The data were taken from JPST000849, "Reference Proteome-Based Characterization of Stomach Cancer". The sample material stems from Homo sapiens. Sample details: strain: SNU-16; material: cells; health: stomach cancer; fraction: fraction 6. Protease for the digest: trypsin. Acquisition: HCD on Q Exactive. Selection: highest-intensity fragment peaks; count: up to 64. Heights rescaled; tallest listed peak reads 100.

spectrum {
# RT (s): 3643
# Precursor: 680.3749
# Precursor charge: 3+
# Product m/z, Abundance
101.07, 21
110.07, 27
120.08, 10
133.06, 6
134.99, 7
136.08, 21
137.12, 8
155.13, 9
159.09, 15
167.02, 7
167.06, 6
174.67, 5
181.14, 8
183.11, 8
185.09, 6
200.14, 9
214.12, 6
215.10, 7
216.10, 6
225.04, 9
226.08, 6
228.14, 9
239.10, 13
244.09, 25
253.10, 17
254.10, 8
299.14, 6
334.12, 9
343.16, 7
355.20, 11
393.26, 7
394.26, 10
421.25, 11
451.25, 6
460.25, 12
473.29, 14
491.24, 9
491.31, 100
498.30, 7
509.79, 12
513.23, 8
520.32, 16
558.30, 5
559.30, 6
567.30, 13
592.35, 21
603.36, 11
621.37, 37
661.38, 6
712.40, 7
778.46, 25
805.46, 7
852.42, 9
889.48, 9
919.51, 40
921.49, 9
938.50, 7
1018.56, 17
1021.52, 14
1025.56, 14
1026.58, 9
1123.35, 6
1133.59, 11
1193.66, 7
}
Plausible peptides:
  LGLHVTPSNVDQVSTPPAAK(+8): 99%
Modified residues: a heavy SILAC label on K20; Chemical formula: C83[13C]6H147N23[15N]2O29; Precursor mass error: +4.4 ppm; Bonds covered: 12 of 19; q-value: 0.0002
Explained peaks: 155.13 [y1+] | 394.26 [y4+] | 491.31 [y5+] | 592.35 [y6+] | 778.46 [y8+] | 1021.52 [y10+] | 421.25 [b4+] | 520.32 [b5+] | 621.37 [b6+] | 805.46 [b8+] | 919.51 [b9+] | 460.25 [b9++] | 1018.56 [b10+] | 509.79 [b10++] | 1133.59 [b11+] | 567.30 [b11++] | 137.12 [y1-H2O+] | 661.38 [y7-H2O+] | 889.48 [y9-NH3+] | 603.36 [b6-H2O+] | 451.25 [b9-H2O++] | 558.30 [b11-H2O++] | 393.26 [a4+] | 185.09 [int. PS] | 200.14 [int. QV-CO] | 214.12 [int. NV] | 215.10 [int. VD] | 216.10 [int. DQ-CO] | 228.14 [int. QV] | 244.09 [int. DQ] | 299.14 [int. PSN] | 343.16 [int. VDQ] | 513.23 [int. PSNVD] | 101.07 [imm(Q)] | 110.07 [imm(H)]